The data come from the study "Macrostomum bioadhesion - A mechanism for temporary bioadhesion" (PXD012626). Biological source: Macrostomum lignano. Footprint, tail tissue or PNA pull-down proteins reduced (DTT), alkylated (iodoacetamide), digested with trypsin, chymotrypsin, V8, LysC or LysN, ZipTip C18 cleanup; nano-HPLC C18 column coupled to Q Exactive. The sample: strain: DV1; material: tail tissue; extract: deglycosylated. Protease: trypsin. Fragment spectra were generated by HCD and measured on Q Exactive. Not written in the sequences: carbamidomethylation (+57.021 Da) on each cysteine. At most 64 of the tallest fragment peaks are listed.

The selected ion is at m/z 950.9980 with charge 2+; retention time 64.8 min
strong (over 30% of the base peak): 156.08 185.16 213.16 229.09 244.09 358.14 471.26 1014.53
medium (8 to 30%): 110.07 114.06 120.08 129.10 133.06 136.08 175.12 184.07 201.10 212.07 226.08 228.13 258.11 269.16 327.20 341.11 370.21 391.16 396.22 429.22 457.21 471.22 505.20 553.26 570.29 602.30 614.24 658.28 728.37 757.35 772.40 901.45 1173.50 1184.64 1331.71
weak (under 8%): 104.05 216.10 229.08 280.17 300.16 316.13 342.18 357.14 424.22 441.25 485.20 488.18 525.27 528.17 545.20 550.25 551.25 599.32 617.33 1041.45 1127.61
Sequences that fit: {"VINNEFGILEGLMTTIH": 0.99}
Elemental formula: C85H137N21O26S | Calculated mass: 1899.9764 Da | Mass error: +2.6 ppm | Intensity explained: 75% | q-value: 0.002 | Neutral mass: 1899.981 Da | Cleavage: one end was not made by the enzyme | Order not shown by the fragments: V1-I2, G11-L12
Matched peaks:
- 156.08: y1
- 269.16: y2
- 370.21: y3
- 471.26: y4
- 602.30: y5
- 772.40: y7
- 901.45: y8
- 1014.53: y9
- 1127.61: y10
- 1184.64: y11
- 1331.71: y12
- 213.16: b2
- 327.20: b3
- 441.25: b4
- 570.29: b5
- 424.22: b4-NH3
- 553.26: b5-NH3
- 757.35: b7-NH3
- 185.16: a2
- 201.10: int(NN-CO)
- 216.10: int(NE-CO)
- 226.08: int(NE-H2O)
- 228.13: int(IN)
- 229.09: int(NN)
- 244.09: int(NE)
- 300.16: int(LEG)
- 342.18: int(INN)
- 358.14: int(NNE)
- 391.16: int(NEF)
- 471.22: int(INNE)
- 505.20: int(NNEF)
- 104.05: Imm-M
- 110.07: Imm-H
- 120.08: Imm-F